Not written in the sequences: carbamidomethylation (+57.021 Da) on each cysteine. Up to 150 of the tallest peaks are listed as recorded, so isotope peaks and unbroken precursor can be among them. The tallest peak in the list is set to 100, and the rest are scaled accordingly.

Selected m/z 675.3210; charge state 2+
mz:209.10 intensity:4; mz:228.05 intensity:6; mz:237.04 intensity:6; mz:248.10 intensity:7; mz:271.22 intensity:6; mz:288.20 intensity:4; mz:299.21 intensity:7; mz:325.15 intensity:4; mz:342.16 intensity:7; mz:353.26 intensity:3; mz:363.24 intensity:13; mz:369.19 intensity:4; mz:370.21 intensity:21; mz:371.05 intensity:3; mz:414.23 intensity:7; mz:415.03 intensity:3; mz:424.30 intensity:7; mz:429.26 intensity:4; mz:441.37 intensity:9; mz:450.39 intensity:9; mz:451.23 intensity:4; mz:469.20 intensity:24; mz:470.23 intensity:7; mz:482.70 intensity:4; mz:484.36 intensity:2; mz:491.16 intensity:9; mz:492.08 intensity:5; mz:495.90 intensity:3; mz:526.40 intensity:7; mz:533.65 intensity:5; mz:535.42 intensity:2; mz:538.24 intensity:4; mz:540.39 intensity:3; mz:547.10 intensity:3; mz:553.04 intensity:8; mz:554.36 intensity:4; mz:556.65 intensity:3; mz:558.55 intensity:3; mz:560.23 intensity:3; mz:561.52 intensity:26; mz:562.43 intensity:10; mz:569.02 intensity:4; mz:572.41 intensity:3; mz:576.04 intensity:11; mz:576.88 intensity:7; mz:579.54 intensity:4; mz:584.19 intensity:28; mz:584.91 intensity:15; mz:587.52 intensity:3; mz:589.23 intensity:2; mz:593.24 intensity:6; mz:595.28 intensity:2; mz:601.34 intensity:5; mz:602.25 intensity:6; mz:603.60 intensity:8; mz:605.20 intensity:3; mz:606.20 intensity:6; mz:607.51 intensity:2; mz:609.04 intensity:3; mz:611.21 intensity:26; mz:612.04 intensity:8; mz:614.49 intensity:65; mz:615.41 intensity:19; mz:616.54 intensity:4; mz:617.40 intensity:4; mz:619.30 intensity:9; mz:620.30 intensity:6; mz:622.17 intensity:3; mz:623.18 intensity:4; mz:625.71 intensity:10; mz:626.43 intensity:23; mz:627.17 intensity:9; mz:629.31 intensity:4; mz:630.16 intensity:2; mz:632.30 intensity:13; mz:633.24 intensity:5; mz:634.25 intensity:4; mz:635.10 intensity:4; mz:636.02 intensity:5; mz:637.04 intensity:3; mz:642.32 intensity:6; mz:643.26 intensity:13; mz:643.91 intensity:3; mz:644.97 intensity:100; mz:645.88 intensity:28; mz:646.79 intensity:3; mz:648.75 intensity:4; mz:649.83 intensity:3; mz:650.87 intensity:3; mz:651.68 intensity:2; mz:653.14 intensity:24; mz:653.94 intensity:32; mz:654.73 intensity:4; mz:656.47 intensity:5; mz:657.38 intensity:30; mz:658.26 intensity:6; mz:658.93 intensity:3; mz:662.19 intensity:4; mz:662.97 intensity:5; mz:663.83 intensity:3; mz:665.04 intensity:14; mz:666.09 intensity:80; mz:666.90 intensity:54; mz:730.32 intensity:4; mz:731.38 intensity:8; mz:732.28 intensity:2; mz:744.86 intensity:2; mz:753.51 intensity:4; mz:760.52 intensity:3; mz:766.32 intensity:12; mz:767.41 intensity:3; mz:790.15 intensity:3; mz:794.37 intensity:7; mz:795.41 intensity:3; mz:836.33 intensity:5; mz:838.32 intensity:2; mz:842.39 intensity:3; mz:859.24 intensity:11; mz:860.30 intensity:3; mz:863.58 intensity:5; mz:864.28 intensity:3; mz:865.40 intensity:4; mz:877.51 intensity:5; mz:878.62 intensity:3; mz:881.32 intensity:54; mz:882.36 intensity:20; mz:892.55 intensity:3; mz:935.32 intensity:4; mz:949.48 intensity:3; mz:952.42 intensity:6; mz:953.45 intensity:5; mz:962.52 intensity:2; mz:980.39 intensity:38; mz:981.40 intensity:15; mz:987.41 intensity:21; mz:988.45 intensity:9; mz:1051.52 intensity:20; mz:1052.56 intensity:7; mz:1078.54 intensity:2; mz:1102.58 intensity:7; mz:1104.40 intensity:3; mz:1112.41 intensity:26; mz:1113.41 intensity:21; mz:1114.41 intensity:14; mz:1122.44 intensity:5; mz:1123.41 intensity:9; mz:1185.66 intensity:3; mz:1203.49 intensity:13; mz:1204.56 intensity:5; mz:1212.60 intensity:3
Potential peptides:
* GAVAAVDM(+15.99)QQDTK - 99%
Modifications: oxidation on M8; Molecular formula: C54H92N16O22S; Calculated monoisotopic mass: 1348.6293 Da; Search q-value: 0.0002; Source protein: Uncharacterized protein (CHLRE_02g090600v5, A0A2K3E172); Position in protein: 180-192; Taxon: Chlamydomonas reinhardtii; Order not shown by the fragments: G1-A2
Interpreted peaks:
ion	m/z
b3	228.05
y2	248.10
b4	299.21
a5	342.16
y3	363.24
b5	370.21
b5 isotope	371.05
y7(2+)	441.37
b6	469.20
b6 isotope	470.23
y4	491.16
b7	584.19
y11(2+)	611.21
y5	619.30
precursor-H2O(2+)	666.09
b8	731.38
b8 isotope	732.28
y6	766.32
y6 isotope	767.41
b9	859.24
b9 isotope	860.30
y7-NH3	864.28
y7	881.32
y7 isotope	882.36
y8	980.39
y8 isotope	981.40
b10	987.41
b10 isotope	988.45
y9	1051.52
y9 isotope	1052.56
y10	1122.44
b12	1203.49

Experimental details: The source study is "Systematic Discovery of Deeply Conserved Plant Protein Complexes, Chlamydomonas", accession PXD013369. The sample was obtained from Chlamydomonas reinhardtii. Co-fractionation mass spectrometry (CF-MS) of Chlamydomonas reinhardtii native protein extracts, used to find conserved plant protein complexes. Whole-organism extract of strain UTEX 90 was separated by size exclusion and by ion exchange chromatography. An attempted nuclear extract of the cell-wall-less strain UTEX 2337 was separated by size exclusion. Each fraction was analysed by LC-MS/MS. Conditions of this sample: run type: fraction series; strain: UTEX 2337 (cell wall-less); material: whole cells; extract: nuclear extract (CelLytic PN kit); method: size exclusion fractionation (BioSep-SEC-s4000), Orbitrap Fusion; fraction: 14. Cleaved with trypsin. Fragments were measured at unit resolution, so match them within 0.5 m/z.